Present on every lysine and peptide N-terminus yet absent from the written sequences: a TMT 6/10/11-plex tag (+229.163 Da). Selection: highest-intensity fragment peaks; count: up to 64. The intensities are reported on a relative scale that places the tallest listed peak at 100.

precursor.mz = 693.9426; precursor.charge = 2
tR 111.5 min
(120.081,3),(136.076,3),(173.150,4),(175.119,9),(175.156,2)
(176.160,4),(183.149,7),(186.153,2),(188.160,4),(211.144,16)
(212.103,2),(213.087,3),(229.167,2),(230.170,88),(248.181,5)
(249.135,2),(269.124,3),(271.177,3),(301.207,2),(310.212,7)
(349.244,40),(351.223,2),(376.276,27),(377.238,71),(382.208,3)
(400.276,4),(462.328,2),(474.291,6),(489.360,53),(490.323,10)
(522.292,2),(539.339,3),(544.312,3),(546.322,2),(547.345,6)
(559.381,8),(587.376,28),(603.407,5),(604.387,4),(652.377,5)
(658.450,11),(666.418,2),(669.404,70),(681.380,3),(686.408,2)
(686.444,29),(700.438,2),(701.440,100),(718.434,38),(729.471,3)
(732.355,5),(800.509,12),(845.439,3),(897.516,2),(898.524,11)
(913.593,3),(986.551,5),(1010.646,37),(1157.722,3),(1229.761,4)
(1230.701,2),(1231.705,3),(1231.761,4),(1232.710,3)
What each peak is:
* 376.276 = y1 +K
* 489.360 = y2 +I
* 604.387 = y3 +D
* 701.440 = y4 +P
* 351.223 = y4++
* 800.509 = y5 +V
* 913.593 = y6 +L
* 1010.646 = y7 +P
* 377.238 = b1 +F
* 474.291 = b2 +P
* 587.376 = b3 +L
* 686.444 = b4 +V
* 898.524 = b6 +PD
* 349.244 = a1
* 559.381 = a3
* 658.450 = a4
* 183.149 = int PL-CO
* 211.144 = int PL
* 213.087 = int PD
* 310.212 = int PLV
* 522.292 = int PLVPD
* 120.081 = imm. F
* 230.170 = tag ion
Match: FPLVPDIK (prob. 0.99)
PTMs: only the fixed ones
Mass error: +1.3 ppm
Matched intensity: 70%
Backbone bonds with an ion: 7 of 7
Protein: RE46702p (Dmel\CG10660, Q9VTY0)
Position in protein: 106-113
Species: Drosophila melanogaster

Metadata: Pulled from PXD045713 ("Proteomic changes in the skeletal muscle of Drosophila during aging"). The sample was prepared from Drosophila melanogaster. The sample: run type: fraction series; strain: w1118; material: thorax (skeletal muscle), male; mixed conditions: age 1 week and 8 weeks; fraction: 13. Digestion of the proteins employed trypsin. Recorded with HCD fragmentation (instrument: Orbitrap Fusion).